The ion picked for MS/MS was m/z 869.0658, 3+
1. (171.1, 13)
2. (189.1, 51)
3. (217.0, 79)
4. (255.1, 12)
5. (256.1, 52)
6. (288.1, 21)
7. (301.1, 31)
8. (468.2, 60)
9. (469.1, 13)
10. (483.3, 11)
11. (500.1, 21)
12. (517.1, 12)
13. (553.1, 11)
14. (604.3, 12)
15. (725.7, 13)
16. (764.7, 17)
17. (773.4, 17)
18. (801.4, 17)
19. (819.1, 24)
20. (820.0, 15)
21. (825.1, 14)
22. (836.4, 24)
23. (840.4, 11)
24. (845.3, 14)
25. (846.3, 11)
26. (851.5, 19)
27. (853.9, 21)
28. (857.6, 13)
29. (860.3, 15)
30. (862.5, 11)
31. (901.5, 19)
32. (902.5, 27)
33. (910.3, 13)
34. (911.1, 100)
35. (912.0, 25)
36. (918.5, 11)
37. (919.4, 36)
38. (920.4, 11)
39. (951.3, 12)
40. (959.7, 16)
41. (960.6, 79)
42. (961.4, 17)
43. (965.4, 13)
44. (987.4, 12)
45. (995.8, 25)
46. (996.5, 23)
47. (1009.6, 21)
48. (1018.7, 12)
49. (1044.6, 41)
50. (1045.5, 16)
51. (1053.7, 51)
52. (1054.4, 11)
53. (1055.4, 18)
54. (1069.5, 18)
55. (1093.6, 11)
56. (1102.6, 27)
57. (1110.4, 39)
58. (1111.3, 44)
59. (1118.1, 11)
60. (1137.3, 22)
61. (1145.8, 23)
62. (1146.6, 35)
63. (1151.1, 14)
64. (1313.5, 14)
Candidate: SEANDAVNS[Phospho]STK[Label:13C(6)15N(2)]EEK[Label:13C(6)15N(2)]GEEK[Label:13C(6)15N(2)]PDTK[Label:13C(6)15N(2)], probability 0.75; else SEANDAVNSS[Phospho]TK[Label:13C(6)15N(2)]EEK[Label:13C(6)15N(2)]GEEK[Label:13C(6)15N(2)]PDTK[Label:13C(6)15N(2)], probability 0.20
Positional isomers that this scan does not fully resolve.
Protein match: Protein CASC3 (CASC3, O15234)
Position in protein: 117-139
Species: Homo sapiens
Observed mass: 2604.176 Da
Interpreted peaks for the first candidate:
1. (171.1, 13) n/a
2. (189.1, 51) a2
3. (217.0, 79) b2
4. (255.1, 12) n/a
5. (256.1, 52) y2
6. (288.1, 21) b3
7. (301.1, 31) n/a
8. (468.2, 60) y4
9. (469.1, 13) y4 M+1
10. (483.3, 11) n/a
11. (500.1, 21) b5-NH3
12. (517.1, 12) b5
13. (553.1, 11) n/a
14. (604.3, 12) y5
15. (725.7, 13) n/a
16. (764.7, 17) n/a
17. (773.4, 17) y20^3+ or a8
18. (801.4, 17) n/a
19. (819.1, 24) n/a
20. (820.0, 15) n/a
21. (825.1, 14) n/a
22. (836.4, 24) p-H3PO4^3+
23. (840.4, 11) n/a
24. (845.3, 14) n/a
25. (846.3, 11) n/a
26. (851.5, 19) n/a
27. (853.9, 21) y15-H3PO4^2+
28. (857.6, 13) n/a
29. (860.3, 15) n/a
30. (862.5, 11) y7
31. (901.5, 19) n/a
32. (902.5, 27) n/a
33. (910.3, 13) n/a
34. (911.1, 100) y16-H3PO4^2+
35. (912.0, 25) n/a
36. (918.5, 11) n/a
37. (919.4, 36) y8
38. (920.4, 11) y8 M+1
39. (951.3, 12) n/a
40. (959.7, 16) n/a
41. (960.6, 79) n/a
42. (961.4, 17) n/a
43. (965.4, 13) n/a
44. (987.4, 12) n/a
45. (995.8, 25) n/a
46. (996.5, 23) n/a
47. (1009.6, 21) y17^2+
48. (1018.7, 12) n/a
49. (1044.6, 41) n/a
50. (1045.5, 16) n/a
51. (1053.7, 51) y19-H3PO4^2+
52. (1054.4, 11) n/a
53. (1055.4, 18) y9
54. (1069.5, 18) b19^2+
55. (1093.6, 11) y19-H2O^2+
56. (1102.6, 27) y19^2+
57. (1110.4, 39) y20-H3PO4^2+
58. (1111.3, 44) n/a
59. (1118.1, 11) b20^2+
60. (1137.3, 22) n/a
61. (1145.8, 23) n/a
62. (1146.6, 35) n/a
63. (1151.1, 14) n/a
64. (1313.5, 14) y11

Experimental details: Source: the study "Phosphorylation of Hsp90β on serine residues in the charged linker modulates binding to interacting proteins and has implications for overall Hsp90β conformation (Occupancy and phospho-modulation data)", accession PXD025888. Sample origin: Homo sapiens. The instrument was Orbitrap Fusion. MS2 resolution: low (0.5 m/z tolerance).